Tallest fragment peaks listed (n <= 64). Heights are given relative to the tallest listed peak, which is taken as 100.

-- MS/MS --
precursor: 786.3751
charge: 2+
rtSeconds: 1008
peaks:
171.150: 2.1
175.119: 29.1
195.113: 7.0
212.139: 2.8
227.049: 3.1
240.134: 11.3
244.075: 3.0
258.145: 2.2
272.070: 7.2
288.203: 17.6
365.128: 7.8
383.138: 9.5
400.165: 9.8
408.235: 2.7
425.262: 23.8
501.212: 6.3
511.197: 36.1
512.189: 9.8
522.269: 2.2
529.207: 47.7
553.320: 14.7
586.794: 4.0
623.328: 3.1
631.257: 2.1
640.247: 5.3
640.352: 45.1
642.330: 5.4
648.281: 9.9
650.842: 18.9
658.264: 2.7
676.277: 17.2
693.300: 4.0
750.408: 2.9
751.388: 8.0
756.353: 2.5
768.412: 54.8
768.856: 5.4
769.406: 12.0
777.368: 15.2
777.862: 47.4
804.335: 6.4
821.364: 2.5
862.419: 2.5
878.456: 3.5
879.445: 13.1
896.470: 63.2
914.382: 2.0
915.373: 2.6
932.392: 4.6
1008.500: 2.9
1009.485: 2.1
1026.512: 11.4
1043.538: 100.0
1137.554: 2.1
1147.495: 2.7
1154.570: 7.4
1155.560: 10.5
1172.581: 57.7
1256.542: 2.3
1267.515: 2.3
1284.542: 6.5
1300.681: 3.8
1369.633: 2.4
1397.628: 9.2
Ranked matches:
  C(cam)Q(-nh3)KEFQQSQHLR, probability 90%
Modifications: carbamidomethylation on C1 and ammonia loss on Q2; Formula: C66H102N22O21S; Theoretical neutral mass: 1570.7311 Da; Precursor mass error: +2.9 ppm; Cleavages seen: 10 of 11; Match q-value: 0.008; Observed mass: 1570.736 Da; Residues whose order the peaks leave open: C1-Q2
Peak identities:
175.119 → y1
212.139 → int. Q(-nh3)K-CO
240.134 → int. Q(-nh3)K
244.075 → a2
258.145 → int. KE
272.070 → b2
288.203 → y2
383.138 → b3-NH3
400.165 → b3
408.235 → y3-NH3
425.262 → y3
501.212 → b8-H2O 2+
511.197 → b4-H2O
522.269 → y8 2+
529.207 → b4
553.320 → y4
586.794 → y9 2+
623.328 → y5-NH3
640.352 → y5
642.330 → y10-NH3 2+
648.281 → a5
650.842 → y10 2+
658.264 → b5-H2O
676.277 → b5
750.408 → y6-H2O
751.388 → y6-NH3
768.412 → y6
777.368 → prec-H2O 2+
777.862 → prec-NH3 2+
804.335 → b6
878.456 → y7-H2O
879.445 → y7-NH3
896.470 → y7
914.382 → b7-H2O
915.373 → b7-NH3
932.392 → b7
1026.512 → y8-NH3
1043.538 → y8
1154.570 → y9-H2O
1155.560 → y9-NH3
1172.581 → y9
1256.542 → a10
1267.515 → b10-NH3
1284.542 → b10
1300.681 → y10
1369.633 → a11
1397.628 → b11

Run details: This sample is of Arabidopsis thaliana origin. Freeze-dried seeds extracted in Tris/sucrose/KCl/MgCl2 buffer with cycloheximide and chloramphenicol; chloroform/methanol precipitation; tryptic digest; Oasis HLB SPE cleanup; nanoAcquity 2-D UPLC coupled to Q Exactive HF. Sample conditions: strain: Columbia-0; material: germinating seeds; genotype: wild type; extract: total protein, chloroform/methanol precipitation, tryptic digest. The proteins were cleaved with trypsin. Setup: Q Exactive HF, HCD.